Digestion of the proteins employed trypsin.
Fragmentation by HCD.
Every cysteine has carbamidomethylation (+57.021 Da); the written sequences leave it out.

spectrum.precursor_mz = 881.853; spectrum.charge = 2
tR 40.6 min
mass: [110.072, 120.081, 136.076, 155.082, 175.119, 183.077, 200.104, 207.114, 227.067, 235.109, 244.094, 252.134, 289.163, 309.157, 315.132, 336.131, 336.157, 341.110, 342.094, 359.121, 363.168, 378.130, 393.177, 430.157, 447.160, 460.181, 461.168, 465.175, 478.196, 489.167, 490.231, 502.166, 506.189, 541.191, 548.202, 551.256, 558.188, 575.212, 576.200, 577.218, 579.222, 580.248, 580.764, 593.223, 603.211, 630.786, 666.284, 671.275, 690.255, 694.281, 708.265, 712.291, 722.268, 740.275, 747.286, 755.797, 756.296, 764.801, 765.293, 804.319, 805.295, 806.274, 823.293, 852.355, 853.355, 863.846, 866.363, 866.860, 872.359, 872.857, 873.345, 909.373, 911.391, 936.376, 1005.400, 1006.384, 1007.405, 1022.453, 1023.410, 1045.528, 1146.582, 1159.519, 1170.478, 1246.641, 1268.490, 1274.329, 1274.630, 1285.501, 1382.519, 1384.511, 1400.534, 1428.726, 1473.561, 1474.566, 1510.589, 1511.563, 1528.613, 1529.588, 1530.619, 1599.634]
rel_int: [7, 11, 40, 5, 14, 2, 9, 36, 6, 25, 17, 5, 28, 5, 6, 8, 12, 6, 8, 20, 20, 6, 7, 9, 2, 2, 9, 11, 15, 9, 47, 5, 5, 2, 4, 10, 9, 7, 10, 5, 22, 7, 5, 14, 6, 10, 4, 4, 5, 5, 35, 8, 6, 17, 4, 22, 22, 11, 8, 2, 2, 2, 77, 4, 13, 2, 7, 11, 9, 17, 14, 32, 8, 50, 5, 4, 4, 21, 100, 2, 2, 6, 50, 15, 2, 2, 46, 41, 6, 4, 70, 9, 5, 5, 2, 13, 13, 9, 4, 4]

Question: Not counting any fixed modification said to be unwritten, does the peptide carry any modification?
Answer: Yes, the peptide bears deamidation on N11.

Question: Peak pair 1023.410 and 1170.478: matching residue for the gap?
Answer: It works out to 147.068, which fits phenylalanine (F) (residue mass 147.068).

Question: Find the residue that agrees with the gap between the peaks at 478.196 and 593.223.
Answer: That is a gap of 115.027, so it matches aspartate (D) (residue mass 115.027).

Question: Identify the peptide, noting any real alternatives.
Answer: YAQDDFSLDEN(deam)ECR, probability 99%

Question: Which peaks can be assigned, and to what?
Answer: y(8) 1023.41, y(6) 823.29, y(11) 1400.53, y(7) 936.38, y(9) 1170.48, y(10) 1285.50, Imm-Y 136.08, a(2) 207.11, y(5) 708.27, b(2) 235.11, y(12)-H2O++ 13C 756.30, y(12)-H2O++ 755.80, y(4) 579.22, int QDD 359.12, b(3) 363.17, int QD 244.09, b(4) 478.20, b(5) 593.22, prec-NH3++ 873.35, y(1) 175.12, y(12)-NH3 1511.56, y(12)++ 764.80, Imm-F 120.08, b(5)-NH3 576.20, int AQ 200.10, b(4)-NH3 461.17, int AQDD 430.16, b(5)-H2O 575.21, int DDF 378.13, int AQD 315.13, y(11)-H2O 1382.52, int QDDF 506.19, y(5)-H2O 690.26, y(8)-H2O 1005.40, y(13) 1599.63, y(8)-NH3 1006.38, y(12)-H2O 1510.59, b(4)-H2O 460.18, y(10)-NH3 1268.49

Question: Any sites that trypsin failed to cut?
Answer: Count: 0.

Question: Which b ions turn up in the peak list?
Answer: b2, b3, b4 and b5.